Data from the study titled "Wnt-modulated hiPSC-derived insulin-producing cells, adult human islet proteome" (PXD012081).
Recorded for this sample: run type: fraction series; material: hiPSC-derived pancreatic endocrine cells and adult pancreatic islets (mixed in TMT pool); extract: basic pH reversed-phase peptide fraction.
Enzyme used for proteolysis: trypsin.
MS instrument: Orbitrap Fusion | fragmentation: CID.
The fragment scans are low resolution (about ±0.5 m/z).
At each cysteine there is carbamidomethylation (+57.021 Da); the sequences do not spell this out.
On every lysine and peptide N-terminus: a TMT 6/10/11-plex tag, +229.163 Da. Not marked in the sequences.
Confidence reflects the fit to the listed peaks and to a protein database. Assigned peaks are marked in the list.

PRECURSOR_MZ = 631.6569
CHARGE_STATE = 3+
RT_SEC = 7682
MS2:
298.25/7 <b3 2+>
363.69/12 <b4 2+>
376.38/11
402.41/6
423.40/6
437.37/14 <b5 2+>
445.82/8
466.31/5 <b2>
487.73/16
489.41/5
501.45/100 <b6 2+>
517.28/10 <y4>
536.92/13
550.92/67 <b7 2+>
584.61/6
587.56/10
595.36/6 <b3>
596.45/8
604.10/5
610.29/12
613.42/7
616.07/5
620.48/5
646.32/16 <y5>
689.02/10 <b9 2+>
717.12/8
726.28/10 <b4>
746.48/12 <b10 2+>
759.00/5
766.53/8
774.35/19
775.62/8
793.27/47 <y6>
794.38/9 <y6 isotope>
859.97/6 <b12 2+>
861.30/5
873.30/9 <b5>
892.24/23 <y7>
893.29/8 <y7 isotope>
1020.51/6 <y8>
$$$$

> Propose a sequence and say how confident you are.
  VHEMFQVFEDVQR - 0.99